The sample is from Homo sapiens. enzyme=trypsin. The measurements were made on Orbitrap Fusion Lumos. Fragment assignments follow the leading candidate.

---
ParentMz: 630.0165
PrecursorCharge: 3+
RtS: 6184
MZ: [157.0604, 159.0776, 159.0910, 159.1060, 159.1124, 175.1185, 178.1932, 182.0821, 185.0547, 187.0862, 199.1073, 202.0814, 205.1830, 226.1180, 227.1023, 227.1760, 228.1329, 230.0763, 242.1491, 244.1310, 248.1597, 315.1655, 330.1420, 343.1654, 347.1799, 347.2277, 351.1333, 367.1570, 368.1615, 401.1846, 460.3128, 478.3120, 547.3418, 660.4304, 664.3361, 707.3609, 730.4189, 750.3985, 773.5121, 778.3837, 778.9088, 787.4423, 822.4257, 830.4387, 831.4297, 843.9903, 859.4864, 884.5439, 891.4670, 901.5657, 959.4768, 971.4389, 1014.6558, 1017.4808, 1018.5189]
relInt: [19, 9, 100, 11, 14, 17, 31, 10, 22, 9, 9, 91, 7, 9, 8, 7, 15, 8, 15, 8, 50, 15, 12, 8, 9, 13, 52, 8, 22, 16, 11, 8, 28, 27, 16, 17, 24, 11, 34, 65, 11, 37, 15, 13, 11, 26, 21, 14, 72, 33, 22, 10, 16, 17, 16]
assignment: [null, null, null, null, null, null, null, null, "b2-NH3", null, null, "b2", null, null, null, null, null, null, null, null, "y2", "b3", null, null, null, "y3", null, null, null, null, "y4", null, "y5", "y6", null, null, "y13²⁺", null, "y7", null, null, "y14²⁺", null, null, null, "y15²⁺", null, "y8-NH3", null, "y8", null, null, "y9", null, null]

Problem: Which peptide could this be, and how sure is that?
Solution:
1) SNLNDSDKLQLLSLVTK - almost certain

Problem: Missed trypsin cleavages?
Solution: The missed-cleavage count is 1, with no cut after K8.

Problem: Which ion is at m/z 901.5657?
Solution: That's y8 at m/z 901.5657, in other words the last 8 residues (QLLSLVTK), charge 1+.